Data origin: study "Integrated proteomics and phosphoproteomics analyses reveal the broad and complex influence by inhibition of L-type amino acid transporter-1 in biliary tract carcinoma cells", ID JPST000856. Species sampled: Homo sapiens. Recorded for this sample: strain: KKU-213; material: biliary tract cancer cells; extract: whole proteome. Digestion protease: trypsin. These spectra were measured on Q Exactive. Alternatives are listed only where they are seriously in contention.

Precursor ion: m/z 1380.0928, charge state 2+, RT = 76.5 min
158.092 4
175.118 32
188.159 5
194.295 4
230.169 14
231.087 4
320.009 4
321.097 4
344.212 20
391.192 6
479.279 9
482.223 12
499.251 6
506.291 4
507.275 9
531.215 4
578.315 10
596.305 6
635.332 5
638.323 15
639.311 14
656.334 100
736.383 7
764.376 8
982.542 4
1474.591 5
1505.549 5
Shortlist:
- [+229.1629]-NYAGEEEEEGSGSSEGFDPPATDR [0.90]
PTMs: a TMT 6/10/11-plex tag on the N-terminus
Intensity explained: 82%
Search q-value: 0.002
Protein's organism: Homo sapiens
Residues whose order the peaks leave open: E6-D18, P19-A21, T22-D23
Fragment assignments: 158.092: y1-NH3, 175.118: y1, 230.169: tag ion, 344.212: b1, 391.192: y3, 479.279: a2, 482.223: internal PPATD, 507.275: b2, 578.315: b3, 635.332: b4, 638.323: y6-H2O, 639.311: y6-NH3, 656.334: y6, 736.383: a5, 764.376: b5